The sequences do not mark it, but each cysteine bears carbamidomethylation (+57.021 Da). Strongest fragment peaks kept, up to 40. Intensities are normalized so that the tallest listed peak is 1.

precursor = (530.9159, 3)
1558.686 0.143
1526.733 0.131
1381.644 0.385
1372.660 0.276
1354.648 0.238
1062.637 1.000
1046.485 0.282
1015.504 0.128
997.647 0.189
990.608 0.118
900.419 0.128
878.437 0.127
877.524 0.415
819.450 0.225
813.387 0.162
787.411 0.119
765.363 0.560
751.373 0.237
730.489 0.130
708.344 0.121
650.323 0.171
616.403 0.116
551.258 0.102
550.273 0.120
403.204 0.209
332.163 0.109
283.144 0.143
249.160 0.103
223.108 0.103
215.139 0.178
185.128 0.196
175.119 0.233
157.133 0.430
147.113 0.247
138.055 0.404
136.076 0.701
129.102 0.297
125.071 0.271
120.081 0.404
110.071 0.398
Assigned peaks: 175.119 (y1 +R), 403.204 (y4 +GGN), 550.273 (y5 +F), 708.344 (y7 +GT), 765.363 (y8 +G), 1015.504 (y10 +HL), 1372.660 (y13 +ELD), 1354.648 (y13-H2O), 110.071 (immonium H), 120.081 (immonium F)
Best match: AM[Oxidation]ELDHLGGTFGGNR [confident, 99%]
PTMs: oxidation on M2
Chemical formula: C66H103N21O23S
Theoretical neutral mass: 1589.7256 Da
Mass error: +0.1 ppm
Explained intensity: 27%
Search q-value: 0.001
Precursor neutral mass: 1589.726 Da
Residues the ladder does not order: A1-M2, E3-D5, H6-L7, G9-T10, G12-N14

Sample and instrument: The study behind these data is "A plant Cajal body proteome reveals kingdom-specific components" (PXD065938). The origin of the sample is Nicotiana benthamiana. The sample: material: leaf nuclear fractions and isolated Cajal bodies; extract: fluorescence-activated sorted nuclei and particles, crosslink reversed; method: label-free, Orbitrap Exploris 480, top20 HCD; pooled peak list. Proteins were digested with trypsin. Processing: isotope clusters collapsed and converted to charge 1; other peaks left as measured.